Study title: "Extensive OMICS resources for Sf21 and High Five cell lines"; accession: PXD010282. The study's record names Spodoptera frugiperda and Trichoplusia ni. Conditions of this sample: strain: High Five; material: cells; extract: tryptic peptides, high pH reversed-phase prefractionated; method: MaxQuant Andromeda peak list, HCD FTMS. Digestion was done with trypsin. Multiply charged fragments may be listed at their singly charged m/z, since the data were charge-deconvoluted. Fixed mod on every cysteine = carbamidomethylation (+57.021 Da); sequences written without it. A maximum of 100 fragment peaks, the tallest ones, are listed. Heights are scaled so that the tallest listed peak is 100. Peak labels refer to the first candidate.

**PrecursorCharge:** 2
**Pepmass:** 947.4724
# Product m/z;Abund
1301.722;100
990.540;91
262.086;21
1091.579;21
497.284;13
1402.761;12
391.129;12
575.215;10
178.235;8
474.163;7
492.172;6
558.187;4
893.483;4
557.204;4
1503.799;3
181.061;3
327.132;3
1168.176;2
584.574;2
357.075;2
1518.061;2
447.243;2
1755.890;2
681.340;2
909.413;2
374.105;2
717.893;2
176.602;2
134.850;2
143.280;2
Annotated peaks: 497.284 (y5); 893.483 (y9); 447.243 (y9 2+); 990.540 (y10); 1091.579 (y11); 1301.722 (y13); 1402.761 (y14); 1503.799 (y15); 262.086 (b2); 391.129 (b3); 492.172 (b4); 327.132 (b3-CH4SO); 374.105 (b3-NH3); 474.163 (b4-H2O); 575.215 (b5-H2O)
First choice: NM[Oxidation]ETTPITPPPTTPPGAR (fairly high, 90%)
Modified residues: oxidation on M2
Theoretical neutral mass: 1892.9302 Da
Precursor error: +0.0 ppm
Intensity explained: 88%
Bonds covered: 8 of 17
From protein: Dedicator of cytokinesis protein 1 isoform X1 (LOC113495489, A0A7E5VP45)
Protein's organism: Trichoplusia ni
Order not shown by the fragments: N1-M2, P6-I7, P10-T13, P14-R18